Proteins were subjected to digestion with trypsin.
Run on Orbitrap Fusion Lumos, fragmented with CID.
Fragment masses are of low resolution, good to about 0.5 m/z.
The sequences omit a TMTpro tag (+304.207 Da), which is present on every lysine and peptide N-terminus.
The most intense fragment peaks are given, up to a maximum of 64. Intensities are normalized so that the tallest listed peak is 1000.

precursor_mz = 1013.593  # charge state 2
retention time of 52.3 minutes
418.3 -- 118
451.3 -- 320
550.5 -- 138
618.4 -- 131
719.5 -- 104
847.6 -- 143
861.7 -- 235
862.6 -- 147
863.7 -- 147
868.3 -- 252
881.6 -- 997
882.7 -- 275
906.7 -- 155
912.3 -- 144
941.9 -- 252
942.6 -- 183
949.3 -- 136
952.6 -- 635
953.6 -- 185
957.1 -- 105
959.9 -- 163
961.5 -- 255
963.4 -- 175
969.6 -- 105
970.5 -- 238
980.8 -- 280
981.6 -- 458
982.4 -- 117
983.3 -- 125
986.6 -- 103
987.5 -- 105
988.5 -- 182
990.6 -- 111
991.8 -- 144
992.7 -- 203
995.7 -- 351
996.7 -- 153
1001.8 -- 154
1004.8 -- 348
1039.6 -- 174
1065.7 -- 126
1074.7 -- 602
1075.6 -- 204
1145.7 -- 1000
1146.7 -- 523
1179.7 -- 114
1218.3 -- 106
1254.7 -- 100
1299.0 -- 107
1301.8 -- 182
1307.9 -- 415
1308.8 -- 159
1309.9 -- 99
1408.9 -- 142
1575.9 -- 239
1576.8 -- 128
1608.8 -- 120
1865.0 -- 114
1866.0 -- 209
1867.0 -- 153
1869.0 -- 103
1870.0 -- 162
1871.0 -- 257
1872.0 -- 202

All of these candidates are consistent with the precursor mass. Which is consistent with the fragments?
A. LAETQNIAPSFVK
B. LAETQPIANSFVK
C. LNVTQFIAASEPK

A, sequence LAETQNIAPSFVK. b and y ions with a match: 17 for A, 12 for B and 5 for C.

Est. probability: 99%
Peak annotations: 418.3 b1, 451.3 y1, 550.5 y2, 618.4 b3, 719.5 b4, 847.6 b5, 881.6 y5, 882.7 y5 13C, 952.6 y6, 953.6 y6 13C, 961.5 b6, 1004.8 p-H2O^2+, 1065.7 y7, 1074.7 b7, 1075.6 b7 13C, 1145.7 b8, 1146.7 b8 13C, 1179.7 y8, 1307.9 y9, 1308.8 y9 13C, 1408.9 y10, 1575.9 b12, 1576.8 b12 13C, 1608.8 y12